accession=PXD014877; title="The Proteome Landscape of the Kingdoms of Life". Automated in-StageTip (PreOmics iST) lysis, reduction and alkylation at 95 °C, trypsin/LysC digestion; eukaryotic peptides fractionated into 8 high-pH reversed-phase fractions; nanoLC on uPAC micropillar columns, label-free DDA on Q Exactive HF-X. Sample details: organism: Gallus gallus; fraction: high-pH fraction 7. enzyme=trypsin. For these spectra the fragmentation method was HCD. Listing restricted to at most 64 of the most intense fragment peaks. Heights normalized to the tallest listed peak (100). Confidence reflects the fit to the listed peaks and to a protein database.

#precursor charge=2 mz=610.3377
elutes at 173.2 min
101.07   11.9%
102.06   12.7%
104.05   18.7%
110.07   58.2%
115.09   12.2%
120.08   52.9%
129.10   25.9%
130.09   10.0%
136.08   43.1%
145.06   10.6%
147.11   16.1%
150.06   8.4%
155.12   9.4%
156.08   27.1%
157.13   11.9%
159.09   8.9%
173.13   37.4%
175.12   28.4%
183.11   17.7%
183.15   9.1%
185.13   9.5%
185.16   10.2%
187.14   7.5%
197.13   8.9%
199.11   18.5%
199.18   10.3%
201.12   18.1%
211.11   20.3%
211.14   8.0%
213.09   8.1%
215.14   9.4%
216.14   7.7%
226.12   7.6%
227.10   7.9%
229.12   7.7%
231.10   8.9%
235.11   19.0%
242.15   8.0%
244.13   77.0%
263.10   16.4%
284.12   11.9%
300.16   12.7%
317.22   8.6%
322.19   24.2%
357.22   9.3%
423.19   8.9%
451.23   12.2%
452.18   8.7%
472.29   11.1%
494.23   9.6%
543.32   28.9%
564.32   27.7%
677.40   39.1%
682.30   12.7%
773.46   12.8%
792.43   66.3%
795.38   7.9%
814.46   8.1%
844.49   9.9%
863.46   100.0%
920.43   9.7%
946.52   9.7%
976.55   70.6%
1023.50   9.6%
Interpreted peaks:
175.12: y1 +R
322.19: y2 +F
451.23: y3 +E
564.32: y4 +I
677.40: y5 +I
792.43: y6 +D
863.46: y7 +A
976.55: y8 +L
145.06: b2 +SG
244.13: b3 +V
357.22: b4 +L
226.12: b3-H2O
216.14: a3
157.13: int LA-CO
185.13: int LA
201.12: int DI-CO
229.12: int DI
300.16: int LAD
102.06: imm(E)
120.08: imm(F)
Candidate: SGVLADIIEFR
Confidence in the match: very strong
Molecular formula: C55H90N14O17; Calculated monoisotopic mass: 1218.6608 Da; Precursor error: +0.0 ppm; Cleavages seen: 9 of 10; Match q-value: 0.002; Source protein: THO complex subunit 2 (THOC2, A0A8V0YJR6); Protein positions: 64-74; Precursor neutral mass: 1218.661 Da; Cleavage: one end was not made by the enzyme; Stretches of unproven order: S1-G2